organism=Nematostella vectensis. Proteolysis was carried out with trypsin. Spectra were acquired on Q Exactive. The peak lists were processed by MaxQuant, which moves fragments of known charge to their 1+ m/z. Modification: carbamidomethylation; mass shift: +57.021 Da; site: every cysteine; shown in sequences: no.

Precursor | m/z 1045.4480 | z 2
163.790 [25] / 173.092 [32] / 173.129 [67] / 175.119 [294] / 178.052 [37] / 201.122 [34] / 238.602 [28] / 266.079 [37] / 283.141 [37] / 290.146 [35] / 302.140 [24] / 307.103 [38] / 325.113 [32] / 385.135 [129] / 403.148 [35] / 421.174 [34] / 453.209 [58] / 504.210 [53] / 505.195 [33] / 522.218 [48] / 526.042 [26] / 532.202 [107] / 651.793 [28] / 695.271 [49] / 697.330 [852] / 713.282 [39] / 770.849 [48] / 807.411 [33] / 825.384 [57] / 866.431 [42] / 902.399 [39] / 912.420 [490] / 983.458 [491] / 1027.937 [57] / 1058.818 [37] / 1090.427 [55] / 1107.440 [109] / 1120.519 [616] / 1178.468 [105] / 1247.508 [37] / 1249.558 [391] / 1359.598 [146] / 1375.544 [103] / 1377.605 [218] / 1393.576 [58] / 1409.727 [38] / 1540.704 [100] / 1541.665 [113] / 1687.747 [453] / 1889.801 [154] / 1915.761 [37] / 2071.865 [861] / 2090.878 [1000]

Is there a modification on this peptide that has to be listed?
None.

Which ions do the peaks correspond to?
ion	m/z
y1+ +R	175.119
y2+ +D	290.146
y3+ +Y	453.209
y5+ +PF	697.330
y6+ +Q	825.384
y7+ +S	912.420
y8+ +A	983.458
y9+ +H	1120.519
y10+ +E	1249.558
y11+ +Q	1377.605
y12+ +Y	1540.704
y12++	770.849
y13+ +F	1687.747
y15+ +SD	1889.801
b4+	403.148
b6+ +FY	713.282
b9+ +QEH	1107.440
b10+ +A	1178.468
b12+ +SQ	1393.576
b16+	1915.761
y11-H2O+	1359.598
b4-H2O+	385.135
b5-H2O+	532.202
b6-H2O+	695.271
b9-NH3+	1090.427
b11-H2O+	1247.508
b12-H2O+	1375.544
a2+	173.092
int. YQE	421.174

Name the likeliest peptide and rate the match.
EASDFYQEHASQPFYDR, probability 99%

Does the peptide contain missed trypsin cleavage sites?
None.

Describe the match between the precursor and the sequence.
Expected m/z 1045.4480; deviation 0.0 ppm.